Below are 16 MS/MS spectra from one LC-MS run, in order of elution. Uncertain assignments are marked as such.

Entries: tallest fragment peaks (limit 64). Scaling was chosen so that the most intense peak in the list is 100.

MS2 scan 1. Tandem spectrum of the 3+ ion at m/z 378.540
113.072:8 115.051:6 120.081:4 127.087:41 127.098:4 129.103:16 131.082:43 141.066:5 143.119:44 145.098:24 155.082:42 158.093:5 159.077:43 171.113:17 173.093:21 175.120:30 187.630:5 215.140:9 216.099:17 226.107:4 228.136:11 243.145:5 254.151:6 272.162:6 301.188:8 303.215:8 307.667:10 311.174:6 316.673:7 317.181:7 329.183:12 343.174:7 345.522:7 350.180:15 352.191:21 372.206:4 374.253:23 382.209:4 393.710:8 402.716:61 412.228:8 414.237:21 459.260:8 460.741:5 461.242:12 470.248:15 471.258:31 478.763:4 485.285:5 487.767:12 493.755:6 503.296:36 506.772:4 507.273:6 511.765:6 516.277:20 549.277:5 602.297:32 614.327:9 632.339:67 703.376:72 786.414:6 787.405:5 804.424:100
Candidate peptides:
1. TGGITAEEAKR via the M+1 peak, 0.99
Monoisotopic mass: 1131.5884 Da
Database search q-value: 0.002
Peak annotations: int GG = 115.051 | a(2) = 131.082 | b(2)-H2O = 141.066 | int GI-CO = 143.119 | int TA-CO = 145.098 | int TA-H2O = 155.082 | y(1)-NH3 = 158.093 | b(2) = 159.077 | int GI = 171.113 | int TA = 173.093 | y(1) = 175.120 | y(3)++ = 187.630 | int IT = 215.140 | b(3) = 216.099 | int GGI = 228.136 | y(4)-H2O++ = 243.145 | int GIT-H2O = 254.151 | int GIT = 272.162 | a(4) = 301.188 | y(2) = 303.215 | y(5)-H2O++ = 307.667 | b(4)-H2O = 311.174 | y(5)++ = 316.673 | b(4) = 329.183 | y(6)++ = 352.191 | p-H2O+++ = 372.206 | y(3) = 374.253 | y(7)-H2O++ = 393.710 | y(7)++ = 402.716 | y(8)++ = 459.260 | y(9)-H2O++ = 478.763 | y(4)-H2O = 485.285 | y(9)++ = 487.767 | y(4) = 503.296 | y(10)-H2O++ = 507.273 | y(10)++ = 516.277 | y(5)-H2O = 614.327 | y(5) = 632.339 | y(6) = 703.376 | y(7)-H2O = 786.414 | y(7)-NH3 = 787.405 | y(7) = 804.424

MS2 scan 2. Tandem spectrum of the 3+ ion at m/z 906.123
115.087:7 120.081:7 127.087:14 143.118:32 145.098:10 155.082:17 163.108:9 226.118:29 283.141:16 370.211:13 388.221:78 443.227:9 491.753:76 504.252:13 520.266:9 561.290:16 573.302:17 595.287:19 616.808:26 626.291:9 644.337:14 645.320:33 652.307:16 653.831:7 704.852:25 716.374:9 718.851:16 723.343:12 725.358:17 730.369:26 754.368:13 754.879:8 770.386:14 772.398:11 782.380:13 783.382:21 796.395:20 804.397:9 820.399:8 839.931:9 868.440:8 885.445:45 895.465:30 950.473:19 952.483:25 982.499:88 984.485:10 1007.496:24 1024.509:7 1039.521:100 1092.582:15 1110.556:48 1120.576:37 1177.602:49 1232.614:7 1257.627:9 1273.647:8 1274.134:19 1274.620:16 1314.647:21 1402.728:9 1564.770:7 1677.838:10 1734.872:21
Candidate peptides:
1. GIPGERGEVGPAGPQGFAGPP[Oxidation]GAAGQP[Oxidation]GAK, 0.75
Peak annotations: imm. F = 120.081 | int PG-CO = 127.087 | a(2) = 143.118 | int PG = 155.082 | int PQ = 226.118 | int GPQ = 283.141 | y(4)-H2O = 370.211 | y(4) = 388.221 | y(10)++ = 443.227 | y(11)++ = 491.753 | y(12)++ = 520.266 | y(6) = 573.302 | int PGERGE = 626.291 | y(7) = 644.337 | b(16)++ = 730.369 | y(17)++ = 770.386 | y(9) = 772.398 | b(8) = 796.395 | y(10) = 885.445 | b(9) = 895.465 | b(10) = 952.483 | y(11) = 982.499 | y(12) = 1039.521 | a(12) = 1092.582 | y(13) = 1110.556 | b(12) = 1120.576 | b(13) = 1177.602 | y(14) = 1257.627 | y(15) = 1314.647 | b(15) = 1402.728 | b(18) = 1677.838 | b(19) = 1734.872

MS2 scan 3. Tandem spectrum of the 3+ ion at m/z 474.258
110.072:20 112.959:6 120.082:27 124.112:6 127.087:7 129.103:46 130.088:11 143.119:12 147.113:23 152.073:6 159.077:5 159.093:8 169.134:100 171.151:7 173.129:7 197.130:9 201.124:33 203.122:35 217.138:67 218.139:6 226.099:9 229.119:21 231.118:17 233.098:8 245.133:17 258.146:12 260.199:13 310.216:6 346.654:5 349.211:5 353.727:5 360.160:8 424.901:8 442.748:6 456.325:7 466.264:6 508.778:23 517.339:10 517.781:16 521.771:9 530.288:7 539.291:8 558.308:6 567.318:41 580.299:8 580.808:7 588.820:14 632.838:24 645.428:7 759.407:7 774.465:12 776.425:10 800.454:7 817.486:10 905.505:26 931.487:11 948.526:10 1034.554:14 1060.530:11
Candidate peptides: no reliable match

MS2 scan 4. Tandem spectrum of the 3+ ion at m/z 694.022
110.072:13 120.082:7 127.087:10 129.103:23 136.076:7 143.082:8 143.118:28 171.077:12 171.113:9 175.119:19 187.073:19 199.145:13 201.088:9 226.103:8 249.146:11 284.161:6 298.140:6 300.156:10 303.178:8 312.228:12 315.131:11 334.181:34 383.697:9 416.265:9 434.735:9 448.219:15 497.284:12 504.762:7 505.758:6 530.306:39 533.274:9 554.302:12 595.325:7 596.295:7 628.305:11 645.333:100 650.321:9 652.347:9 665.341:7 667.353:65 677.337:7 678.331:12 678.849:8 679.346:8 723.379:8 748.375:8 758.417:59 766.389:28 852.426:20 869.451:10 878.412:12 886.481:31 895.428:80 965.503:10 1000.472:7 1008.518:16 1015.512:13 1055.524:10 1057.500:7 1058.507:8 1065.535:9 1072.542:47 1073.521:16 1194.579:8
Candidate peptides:
1. K[Carbamyl]HADTVAELGEQIDNLQR, 0.60
2. [Carbamyl]-KHADTVAELGEQIDNLQR, 0.20
Too few site-determining ions to place the modification firmly.
Peak annotations, assuming the first: imm. H = 110.072 | int VA-CO = 143.118 | int VA = 171.113 | y(1) = 175.119 | int AD = 187.073 | int AE = 201.088 | int VAE = 300.156 | y(2) = 303.178 | int GEQ = 315.131 | b(7)++ = 383.697 | y(3) = 416.265 | y(7)-H2O++ = 434.735 | b(8)++ = 448.219 | b(9)++ = 504.762 | y(4) = 530.306 | b(10)++ = 533.274 | y(5)-NH3 = 628.305 | y(5) = 645.333 | b(6)-H2O = 677.337 | b(7)-H2O = 748.375 | y(6) = 758.417 | b(7) = 766.389 | y(7)-NH3 = 869.451 | b(8)-NH3 = 878.412 | y(7) = 886.481 | b(8) = 895.428 | b(9) = 1008.518 | y(8) = 1015.512 | y(9)-NH3 = 1055.524 | b(10) = 1065.535 | y(9) = 1072.542 | b(11) = 1194.579

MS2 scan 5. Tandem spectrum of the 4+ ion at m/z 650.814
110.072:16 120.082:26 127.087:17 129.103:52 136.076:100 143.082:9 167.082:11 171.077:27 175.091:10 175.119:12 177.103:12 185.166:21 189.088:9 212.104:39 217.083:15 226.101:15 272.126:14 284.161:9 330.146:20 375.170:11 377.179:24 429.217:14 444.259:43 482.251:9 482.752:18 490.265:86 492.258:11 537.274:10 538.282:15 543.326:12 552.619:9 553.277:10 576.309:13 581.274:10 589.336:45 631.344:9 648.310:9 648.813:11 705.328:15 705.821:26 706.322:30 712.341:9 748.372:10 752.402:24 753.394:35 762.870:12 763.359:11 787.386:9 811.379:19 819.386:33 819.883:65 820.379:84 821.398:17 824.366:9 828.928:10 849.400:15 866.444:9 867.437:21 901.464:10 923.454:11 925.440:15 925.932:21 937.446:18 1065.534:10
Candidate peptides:
1. TDLNHENLKGGDDLDPNYVLS[Formyl]SR, 0.45
2. TDLNHENLKGGDDLDPNYVLSS[Formyl]R, 0.45
Too few site-determining ions to place the modification firmly.
Peak annotations, assuming the first: imm. H = 110.072 | imm. Y = 136.076 | y(1) = 175.119 | a(2) = 189.088 | b(2) = 217.083 | int PNY = 375.170 | y(3) = 377.179 | y(8)++ = 482.251 | y(4) = 490.265 | b(10)-NH3++ = 553.277 | b(5) = 581.274 | y(5) = 589.336 | b(13)++ = 705.328 | y(6) = 752.402 | b(15)++ = 819.386 | b(7) = 824.366 | y(7) = 866.444 | b(8) = 937.446 | b(9) = 1065.534

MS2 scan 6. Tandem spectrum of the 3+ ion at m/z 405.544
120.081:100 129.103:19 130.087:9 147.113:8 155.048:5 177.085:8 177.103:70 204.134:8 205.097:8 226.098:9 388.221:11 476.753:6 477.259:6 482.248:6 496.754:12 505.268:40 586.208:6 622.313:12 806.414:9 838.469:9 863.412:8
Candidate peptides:
1. GFGNFRFPSGK via the M+1 peak, 0.99
Monoisotopic mass: 1212.6040 Da
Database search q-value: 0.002
Peak annotations: imm. F = 120.081 | y(1)-H2O = 129.103 | y(1)-NH3 = 130.087 | y(1) = 147.113 | a(2) = 177.103 | y(2) = 204.134 | b(2) = 205.097 | y(4) = 388.221 | y(8)++ = 476.753 | y(8)++ iso1 = 477.259 | y(9)-NH3++ = 496.754 | y(9)++ = 505.268 | y(7) = 838.469

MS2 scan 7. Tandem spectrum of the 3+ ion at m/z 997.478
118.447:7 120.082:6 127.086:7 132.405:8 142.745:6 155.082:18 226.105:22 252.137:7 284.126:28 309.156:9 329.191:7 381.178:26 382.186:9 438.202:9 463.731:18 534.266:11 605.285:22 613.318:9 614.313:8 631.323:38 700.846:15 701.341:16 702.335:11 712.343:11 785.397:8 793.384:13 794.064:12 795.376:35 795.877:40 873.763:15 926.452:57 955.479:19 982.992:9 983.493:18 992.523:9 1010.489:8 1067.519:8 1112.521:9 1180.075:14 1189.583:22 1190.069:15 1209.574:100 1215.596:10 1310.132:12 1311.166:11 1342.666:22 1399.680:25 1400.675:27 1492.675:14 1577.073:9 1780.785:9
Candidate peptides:
1. GPPGPPGAPGPQGFQGPPGEPGEPGASGPMGPR via the M+2 peak, 0.98
Monoisotopic mass: 2987.3984 Da
Peak annotations: imm. F = 120.082 | a(2) = 127.086 | b(2) = 155.082 | b(3) = 252.137 | int PGE = 284.126 | b(4) = 309.156 | y(3) = 329.191 | int PPGE = 381.178 | int PGEPG = 438.202 | y(10)++ = 463.731 | y(13)++ = 605.285 | b(8)-H2O = 613.318 | y(6) = 614.313 | b(8) = 631.323 | y(7) = 701.341 | b(10) = 785.397 | y(17)++ = 795.376 | y(17)++ iso1 = 795.877 | y(10) = 926.452 | b(13) = 1067.519 | y(12) = 1112.521 | y(13) = 1209.574 | b(15) = 1342.666 | b(16) = 1399.680 | b(16) iso1 = 1400.675 | y(16) = 1492.675

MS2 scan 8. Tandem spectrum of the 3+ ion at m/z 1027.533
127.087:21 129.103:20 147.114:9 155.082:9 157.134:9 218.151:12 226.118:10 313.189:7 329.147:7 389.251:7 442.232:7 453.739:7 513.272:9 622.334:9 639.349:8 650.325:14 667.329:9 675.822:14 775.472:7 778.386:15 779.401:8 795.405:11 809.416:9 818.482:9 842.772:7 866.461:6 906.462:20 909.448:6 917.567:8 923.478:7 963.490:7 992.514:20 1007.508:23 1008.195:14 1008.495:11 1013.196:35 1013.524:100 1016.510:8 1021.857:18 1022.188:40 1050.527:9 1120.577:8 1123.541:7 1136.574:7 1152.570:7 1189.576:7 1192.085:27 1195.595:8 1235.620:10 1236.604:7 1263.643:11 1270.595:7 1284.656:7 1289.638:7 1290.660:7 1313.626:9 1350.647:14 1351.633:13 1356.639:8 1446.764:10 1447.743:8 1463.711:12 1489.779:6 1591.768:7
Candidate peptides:
1. ALQEAHQQTLDDLQAEEDKVNTLTK[Carbamyl]AK, 0.55
2. ALQEAHQQTLDDLQAEEDK[Carbamyl]VNTLTKAK, 0.25
Too few site-determining ions to place the modification firmly.
Peak annotations, assuming the first: y(1)-H2O = 129.103 | y(1) = 147.114 | a(2) = 157.134 | y(2) = 218.151 | b(3) = 313.189 | int QEA = 329.147 | y(3) = 389.251 | b(4) = 442.232 | b(5) = 513.272 | a(6) = 622.334 | b(6) = 650.325 | b(12)++ = 675.822 | b(7) = 778.386 | y(14)++ = 809.416 | y(7) = 818.482 | b(8) = 906.462 | y(16)++ = 923.478 | b(9) = 1007.508 | p-NH3+++ = 1021.857 | p-NH3+++ iso1 = 1022.188 | b(10) = 1120.577 | b(20)-NH3++ = 1123.541 | b(11) = 1235.620 | y(22)++ = 1284.656 | b(12) = 1350.647 | b(13) = 1463.711 | y(13) = 1489.779 | b(14) = 1591.768

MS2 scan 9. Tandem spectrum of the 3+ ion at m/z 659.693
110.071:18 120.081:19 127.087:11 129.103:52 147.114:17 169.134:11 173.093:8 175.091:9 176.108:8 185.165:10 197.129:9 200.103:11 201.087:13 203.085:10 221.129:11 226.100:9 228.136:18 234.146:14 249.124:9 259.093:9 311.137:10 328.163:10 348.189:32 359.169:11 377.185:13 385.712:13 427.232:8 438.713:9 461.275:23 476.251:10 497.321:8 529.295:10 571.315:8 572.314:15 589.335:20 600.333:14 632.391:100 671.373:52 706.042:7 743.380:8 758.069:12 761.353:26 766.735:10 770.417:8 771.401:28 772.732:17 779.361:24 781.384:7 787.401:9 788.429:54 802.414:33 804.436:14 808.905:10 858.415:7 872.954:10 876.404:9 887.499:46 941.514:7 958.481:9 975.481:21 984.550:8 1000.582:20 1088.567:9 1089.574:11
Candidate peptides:
1. FTQVTDSPVLVQAQINSK via the M+2 peak, 0.99
Monoisotopic mass: 1974.0422 Da
Peak annotations: imm. F = 120.081 | y(1)-H2O = 129.103 | y(1) = 147.114 | int PV-CO = 169.134 | int PV = 197.129 | int QA = 200.103 | a(2) = 221.129 | int QV = 228.136 | y(2) = 234.146 | b(2) = 249.124 | int QAQ = 328.163 | y(3) = 348.189 | b(3)-H2O = 359.169 | b(3) = 377.185 | y(7)-H2O++ = 385.712 | int VQAQ = 427.232 | y(4) = 461.275 | b(4) = 476.251 | y(5) = 589.335 | b(7)-H2O = 761.353 | y(7)-H2O = 770.417 | y(7)-NH3 = 771.401 | b(7) = 779.361 | y(7) = 788.429 | y(8) = 887.499 | b(9) = 975.481 | y(9) = 1000.582 | b(10) = 1088.567 | b(10) iso1 = 1089.574

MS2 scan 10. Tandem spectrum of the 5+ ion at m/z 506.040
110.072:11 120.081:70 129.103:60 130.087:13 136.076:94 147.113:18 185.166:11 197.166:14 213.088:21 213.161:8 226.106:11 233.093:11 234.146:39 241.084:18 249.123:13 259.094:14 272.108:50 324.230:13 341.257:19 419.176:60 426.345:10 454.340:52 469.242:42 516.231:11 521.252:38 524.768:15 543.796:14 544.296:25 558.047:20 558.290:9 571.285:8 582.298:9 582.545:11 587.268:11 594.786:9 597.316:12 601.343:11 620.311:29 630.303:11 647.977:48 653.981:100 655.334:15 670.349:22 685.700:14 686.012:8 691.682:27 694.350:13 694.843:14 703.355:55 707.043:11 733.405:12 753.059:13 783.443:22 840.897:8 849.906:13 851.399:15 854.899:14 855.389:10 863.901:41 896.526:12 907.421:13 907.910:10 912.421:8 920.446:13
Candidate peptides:
1. [Delta:H(2)C(2)]-MNFPAEEEFPDLTKHNNHMAK, 0.40
Peak annotations: imm. H = 110.072 | imm. F = 120.081 | y(1)-H2O = 129.103 | y(1)-NH3 = 130.087 | y(1) = 147.113 | b(2) = 272.108 | b(3) = 419.176 | y(12)+++ = 469.242 | b(4) = 516.231 | b(5) = 587.268 | y(10)++ = 597.316 | y(12)-H2O++ = 694.350 | y(12)-NH3++ = 694.843 | y(12)++ = 703.355 | y(7) = 851.399

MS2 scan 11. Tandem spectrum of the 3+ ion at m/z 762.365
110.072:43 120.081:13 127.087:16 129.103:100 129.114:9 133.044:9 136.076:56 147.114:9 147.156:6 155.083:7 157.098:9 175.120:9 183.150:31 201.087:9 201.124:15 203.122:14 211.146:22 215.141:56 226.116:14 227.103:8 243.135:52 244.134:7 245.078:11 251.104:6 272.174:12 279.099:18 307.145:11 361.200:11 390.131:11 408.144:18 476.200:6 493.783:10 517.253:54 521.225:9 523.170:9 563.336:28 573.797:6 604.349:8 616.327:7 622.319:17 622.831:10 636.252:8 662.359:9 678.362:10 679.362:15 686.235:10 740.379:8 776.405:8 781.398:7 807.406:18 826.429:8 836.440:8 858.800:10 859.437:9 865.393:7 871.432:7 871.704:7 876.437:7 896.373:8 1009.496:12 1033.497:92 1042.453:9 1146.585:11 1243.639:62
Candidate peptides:
1. LEYDEYDLPLPEEDYKPR via the M+1 peak, 0.99
Monoisotopic mass: 2283.0583 Da
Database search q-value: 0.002
Peak annotations: imm. R = 129.114 | imm. Y = 136.076 | y(1) = 175.120 | int LP-CO = 183.150 | int LP = 211.146 | a(2) = 215.141 | int PE = 227.103 | b(2) = 243.135 | int DE = 245.078 | int YD-CO = 251.104 | y(2) = 272.174 | int YD = 279.099 | int EYD-H2O = 390.131 | int EYD = 408.144 | y(8)++ = 517.253 | b(4) = 521.225 | int DEYD = 523.170 | y(4) = 563.336 | y(9)++ = 573.797 | y(10)++ = 622.319 | y(5) = 678.362 | y(5) iso1 = 679.362 | y(6) = 807.406 | y(8) = 1033.497 | y(9) = 1146.585 | y(10) = 1243.639

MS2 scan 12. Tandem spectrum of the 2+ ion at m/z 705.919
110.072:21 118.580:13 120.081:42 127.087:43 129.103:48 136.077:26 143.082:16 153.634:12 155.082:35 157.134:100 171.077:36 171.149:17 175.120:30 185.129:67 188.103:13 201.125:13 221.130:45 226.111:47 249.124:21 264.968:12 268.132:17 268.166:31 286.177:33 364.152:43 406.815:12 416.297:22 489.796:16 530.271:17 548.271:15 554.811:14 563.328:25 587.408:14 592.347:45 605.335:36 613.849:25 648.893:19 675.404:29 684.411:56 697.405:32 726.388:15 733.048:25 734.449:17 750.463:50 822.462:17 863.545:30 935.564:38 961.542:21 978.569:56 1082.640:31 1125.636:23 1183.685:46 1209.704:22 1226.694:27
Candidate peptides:
1. ALTFDIYK[Carbamyl]KLR, 0.80
2. ALTFDIYKK[Carbamyl]LR, 0.05
Too few site-determining ions to place the modification firmly.
Peak annotations, assuming the first: imm. F = 120.081 | imm. Y = 136.077 | a(2) = 157.134 | y(1) = 175.120 | b(2) = 185.129 | int TF-CO = 221.130 | int TF = 249.124 | b(3)-H2O = 268.166 | b(3) = 286.177 | int TFD = 364.152 | y(3) = 416.297 | y(7)++ = 489.796 | b(5)-H2O = 530.271 | b(5) = 548.271 | y(8)-NH3++ = 554.811 | y(8)++ = 563.328 | y(4) = 587.408 | y(9)-NH3++ = 605.335 | y(9)++ = 613.849 | p-NH3++ = 697.405 | y(5) = 750.463 | y(6) = 863.545 | y(7)-NH3 = 961.542 | y(7) = 978.569 | y(8) = 1125.636 | y(9) = 1226.694

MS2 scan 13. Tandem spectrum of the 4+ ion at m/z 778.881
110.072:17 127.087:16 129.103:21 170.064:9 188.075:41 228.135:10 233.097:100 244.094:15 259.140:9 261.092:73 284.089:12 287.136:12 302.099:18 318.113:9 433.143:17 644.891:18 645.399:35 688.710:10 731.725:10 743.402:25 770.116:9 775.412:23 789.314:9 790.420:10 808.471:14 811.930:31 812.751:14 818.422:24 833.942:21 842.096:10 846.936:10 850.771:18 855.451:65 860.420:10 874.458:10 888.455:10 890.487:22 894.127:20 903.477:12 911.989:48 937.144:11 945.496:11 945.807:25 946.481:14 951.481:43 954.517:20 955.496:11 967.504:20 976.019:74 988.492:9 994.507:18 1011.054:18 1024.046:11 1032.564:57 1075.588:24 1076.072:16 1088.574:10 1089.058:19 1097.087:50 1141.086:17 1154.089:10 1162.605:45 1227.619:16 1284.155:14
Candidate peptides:
1. MEGDLNEMEIQLSHANRQAAEATK[Carbamyl]NLR, 0.60
Peak annotations: imm. H = 110.072 | int LN = 228.135 | a(2) = 233.097 | int NE = 244.094 | b(2) = 261.092 | int EGD-H2O = 284.089 | int EGD = 302.099 | b(3) = 318.113 | b(4) = 433.143 | y(18)+++ = 688.710 | y(19)+++ = 731.725 | y(13)++ = 743.402 | y(20)+++ = 775.412 | b(7) = 789.314 | y(14)++ = 811.930 | y(21)+++ = 818.422 | y(15)-NH3++ = 846.936 | y(15)++ = 855.451 | y(23)+++ = 894.127 | y(16)-NH3++ = 903.477 | y(16)++ = 911.989 | y(25)+++ = 951.481 | y(17)-NH3++ = 967.504 | y(17)++ = 976.019 | y(26)+++ = 994.507 | y(18)-NH3++ = 1024.046 | y(18)++ = 1032.564 | y(19)-NH3++ = 1088.574 | y(19)++ = 1097.087 | y(20)-NH3++ = 1154.089 | y(20)++ = 1162.605 | y(22)++ = 1284.155

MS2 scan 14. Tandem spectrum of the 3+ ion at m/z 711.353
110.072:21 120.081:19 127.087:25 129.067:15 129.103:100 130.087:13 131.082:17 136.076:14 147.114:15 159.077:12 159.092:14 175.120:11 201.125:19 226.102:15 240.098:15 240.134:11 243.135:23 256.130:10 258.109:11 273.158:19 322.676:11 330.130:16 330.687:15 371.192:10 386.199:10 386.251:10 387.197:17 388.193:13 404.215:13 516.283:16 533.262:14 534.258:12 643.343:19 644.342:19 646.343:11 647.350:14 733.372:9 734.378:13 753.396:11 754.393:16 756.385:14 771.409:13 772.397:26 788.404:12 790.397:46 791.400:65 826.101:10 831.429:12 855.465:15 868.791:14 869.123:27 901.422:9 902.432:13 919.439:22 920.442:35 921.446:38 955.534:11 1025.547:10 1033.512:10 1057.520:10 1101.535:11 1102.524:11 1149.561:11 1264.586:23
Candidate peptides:
1. TK[Carbamyl]LEQQVDDLEGSLEQEK, 0.75
2. [Carbamyl]-TKLEQQVDDLEGSLEQEK, 0.15
Too few site-determining ions to place the modification firmly.
Peak annotations, assuming the first: y(1)-H2O = 129.103 | y(1)-NH3 = 130.087 | y(1) = 147.114 | b(2)-NH3 = 256.130 | b(2) = 273.158 | int VDD = 330.130 | int LEQ = 371.192 | b(6)++ = 386.199 | y(3) = 404.215 | y(4) = 533.262 | b(5) = 643.343 | y(5) = 646.343 | y(6) = 733.372 | b(6)-H2O = 753.396 | b(6) = 771.409 | y(7)-H2O = 772.397 | y(7) = 790.397 | b(14)-H2O++ = 791.400 | y(8)-H2O = 901.422 | y(8) = 919.439 | b(16)-NH3++ = 920.442 | y(16)-H2O++ = 921.446

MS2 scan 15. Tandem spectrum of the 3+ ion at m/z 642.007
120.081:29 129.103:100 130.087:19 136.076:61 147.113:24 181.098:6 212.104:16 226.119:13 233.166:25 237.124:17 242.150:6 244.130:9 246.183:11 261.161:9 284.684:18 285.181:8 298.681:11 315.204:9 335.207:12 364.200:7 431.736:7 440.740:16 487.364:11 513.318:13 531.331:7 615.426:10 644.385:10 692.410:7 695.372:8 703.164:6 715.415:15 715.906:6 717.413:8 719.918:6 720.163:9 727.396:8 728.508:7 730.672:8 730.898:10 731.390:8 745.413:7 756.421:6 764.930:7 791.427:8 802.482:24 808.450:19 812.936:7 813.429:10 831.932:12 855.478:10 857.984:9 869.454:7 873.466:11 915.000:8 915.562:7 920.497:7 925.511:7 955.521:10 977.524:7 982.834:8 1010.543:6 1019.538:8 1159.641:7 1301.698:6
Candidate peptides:
1. LFTTATEDEISALVERK via the M+1 peak, 0.90
Monoisotopic mass: 1921.9997 Da
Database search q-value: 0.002
Peak annotations: imm. F = 120.081 | y(1)-H2O = 129.103 | y(1)-NH3 = 130.087 | y(1) = 147.113 | a(2) = 233.166 | b(2) = 261.161 | y(4)-H2O = 513.318 | y(4) = 531.331 | y(12)++ = 695.372 | y(7) = 802.482 | y(15)++ = 831.932 | y(8) = 915.562 | y(10) = 1159.641

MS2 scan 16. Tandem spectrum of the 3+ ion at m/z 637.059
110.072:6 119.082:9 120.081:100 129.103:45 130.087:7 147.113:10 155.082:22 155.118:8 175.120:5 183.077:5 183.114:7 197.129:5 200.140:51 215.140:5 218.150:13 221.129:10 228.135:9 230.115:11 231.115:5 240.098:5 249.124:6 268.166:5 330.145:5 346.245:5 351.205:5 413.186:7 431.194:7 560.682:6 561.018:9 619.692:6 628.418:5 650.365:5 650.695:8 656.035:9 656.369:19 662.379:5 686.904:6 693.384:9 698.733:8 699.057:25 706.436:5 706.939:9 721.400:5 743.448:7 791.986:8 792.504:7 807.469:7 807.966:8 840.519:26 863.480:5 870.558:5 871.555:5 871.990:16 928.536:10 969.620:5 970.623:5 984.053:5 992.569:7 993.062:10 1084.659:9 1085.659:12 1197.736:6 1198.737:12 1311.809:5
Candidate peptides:
1. NIPGITLLDVNKLNLLR via the M+3 peak, 0.75
2. NIPGITLLDVN[Deamidated]KLNLLR via the M+2 peak, 0.15
A deamidated peptide is hard to tell from a heavier isotope of the unmodified one.
Peak annotations, assuming the first: y(1) = 175.120 | a(2) = 200.140 | b(2) = 228.135 | y(5) = 628.418 | y(12)++ = 706.436 | y(12)++ iso1 = 706.939 | y(7) = 870.558 | y(7) iso1 = 871.555 | y(8) = 969.620 | y(8) iso1 = 970.623 | y(9) = 1084.659 | y(9) iso1 = 1085.659 | y(10) = 1197.736 | y(10) iso1 = 1198.737

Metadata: The study's record names Anolis carolinensis and Pogona vitticeps. Recorded for this sample: material: back skin. The proteins were cleaved with trypsin. For these measurements the instrument was Orbitrap Exploris 480 and fragmentation was done by HCD.